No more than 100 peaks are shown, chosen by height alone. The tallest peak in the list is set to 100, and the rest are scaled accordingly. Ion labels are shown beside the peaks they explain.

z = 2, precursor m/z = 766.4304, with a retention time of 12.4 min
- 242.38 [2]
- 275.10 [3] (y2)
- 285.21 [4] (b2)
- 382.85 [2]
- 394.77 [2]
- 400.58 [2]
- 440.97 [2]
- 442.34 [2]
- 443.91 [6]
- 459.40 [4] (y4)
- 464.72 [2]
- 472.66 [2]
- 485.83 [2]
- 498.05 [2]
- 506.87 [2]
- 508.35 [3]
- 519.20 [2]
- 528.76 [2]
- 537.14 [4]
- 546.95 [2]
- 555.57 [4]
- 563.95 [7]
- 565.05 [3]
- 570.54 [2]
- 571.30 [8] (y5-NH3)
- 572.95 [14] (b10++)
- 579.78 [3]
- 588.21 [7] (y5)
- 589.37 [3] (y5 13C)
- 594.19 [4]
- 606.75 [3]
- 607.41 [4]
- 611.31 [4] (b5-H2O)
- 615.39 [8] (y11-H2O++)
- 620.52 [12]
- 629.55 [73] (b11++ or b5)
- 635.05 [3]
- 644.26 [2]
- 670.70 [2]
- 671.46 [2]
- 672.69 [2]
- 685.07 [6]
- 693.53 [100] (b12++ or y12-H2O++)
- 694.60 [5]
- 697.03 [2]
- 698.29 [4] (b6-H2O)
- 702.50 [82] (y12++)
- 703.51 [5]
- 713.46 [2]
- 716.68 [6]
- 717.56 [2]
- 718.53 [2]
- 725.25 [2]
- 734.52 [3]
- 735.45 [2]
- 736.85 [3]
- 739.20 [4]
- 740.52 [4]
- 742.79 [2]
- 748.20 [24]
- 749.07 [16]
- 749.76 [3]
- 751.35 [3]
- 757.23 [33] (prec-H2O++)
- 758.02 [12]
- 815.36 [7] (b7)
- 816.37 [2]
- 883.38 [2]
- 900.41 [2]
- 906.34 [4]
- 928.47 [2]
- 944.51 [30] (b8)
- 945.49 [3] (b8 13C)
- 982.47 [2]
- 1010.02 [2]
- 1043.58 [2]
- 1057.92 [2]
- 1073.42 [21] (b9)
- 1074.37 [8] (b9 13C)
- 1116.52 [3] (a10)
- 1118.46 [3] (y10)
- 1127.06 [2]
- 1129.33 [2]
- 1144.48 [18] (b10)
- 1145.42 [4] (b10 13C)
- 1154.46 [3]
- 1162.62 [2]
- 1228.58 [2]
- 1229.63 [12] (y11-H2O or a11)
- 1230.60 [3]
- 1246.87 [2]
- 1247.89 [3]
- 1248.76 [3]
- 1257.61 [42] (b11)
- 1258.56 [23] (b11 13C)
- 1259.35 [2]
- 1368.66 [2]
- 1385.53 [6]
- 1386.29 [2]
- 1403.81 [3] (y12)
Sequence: KRESQSVEEALKK - 99%
Mods: none
Mass error: +6.3 ppm
Intensity explained: 67%
Backbone bonds with an ion: 8 of 12
Protein: GMP synthase [glutamine-hydrolyzing] (GMPS, P49915)
Position in protein: 277-289
Organism: Homo sapiens
Measured neutral mass: 1530.846 Da
Residues whose order the peaks leave open: S4-V7

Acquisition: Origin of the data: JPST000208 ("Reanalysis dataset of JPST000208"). The biological material was derived from Homo sapiens. Sample conditions: material: cultured cells; health: colorectal cancer; mixed cell lines: SW480 (non-metastatic) and SW620 (metastatic). Proteins were proteolysed with trypsin. Recorded on LTQ Orbitrap Velos. Fragment tolerance: 0.5 m/z.